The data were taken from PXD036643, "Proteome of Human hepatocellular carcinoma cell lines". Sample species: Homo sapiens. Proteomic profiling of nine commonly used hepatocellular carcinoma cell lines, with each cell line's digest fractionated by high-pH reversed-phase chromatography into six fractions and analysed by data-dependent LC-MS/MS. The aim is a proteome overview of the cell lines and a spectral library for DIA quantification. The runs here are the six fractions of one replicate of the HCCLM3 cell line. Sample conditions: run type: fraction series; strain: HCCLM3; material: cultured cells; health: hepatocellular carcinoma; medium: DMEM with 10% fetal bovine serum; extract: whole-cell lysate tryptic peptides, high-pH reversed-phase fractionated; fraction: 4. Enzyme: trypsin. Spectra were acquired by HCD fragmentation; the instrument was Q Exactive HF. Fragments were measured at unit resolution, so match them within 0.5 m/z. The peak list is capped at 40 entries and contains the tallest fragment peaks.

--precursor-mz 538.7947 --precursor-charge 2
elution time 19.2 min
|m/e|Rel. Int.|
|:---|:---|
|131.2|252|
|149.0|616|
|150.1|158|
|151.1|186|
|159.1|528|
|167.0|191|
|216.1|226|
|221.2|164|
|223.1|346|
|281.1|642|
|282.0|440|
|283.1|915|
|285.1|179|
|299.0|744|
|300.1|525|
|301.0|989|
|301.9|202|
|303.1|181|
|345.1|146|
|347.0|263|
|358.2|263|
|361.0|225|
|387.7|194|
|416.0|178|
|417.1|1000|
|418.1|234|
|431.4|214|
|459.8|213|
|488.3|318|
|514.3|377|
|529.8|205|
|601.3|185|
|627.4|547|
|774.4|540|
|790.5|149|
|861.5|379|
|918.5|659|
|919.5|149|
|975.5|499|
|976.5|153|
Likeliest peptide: TGGSFIRPNK
Confidence in the match: near certain, 99%
Modifications: none | Precursor mass error: -2.4 ppm | Explained intensity: 42% | Bonds covered: 7 of 9 | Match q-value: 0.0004 | From protein: Tubulin-specific chaperone E (TBCE, Q15813) | Residues: 65-74 | Cleavage: one end was not made by the enzyme | Order not shown by the fragments: P8-K10
Interpreted peaks: y(3) 358.2, y(4) 514.3, y(5) 627.4, y(6) 774.4, y(6)^2 387.7, y(7) 861.5, y(7)^2 431.4, y(8) 918.5, y(8)^2 459.8, y(9) 975.5, y(9)^2 488.3, b(2) 159.1, b(3) 216.1, b(4) 303.1, b(4)-H2O 285.1, a(2) 131.2, parent-H2O^2 529.8, y(8)+i 919.5, y(9)+i 976.5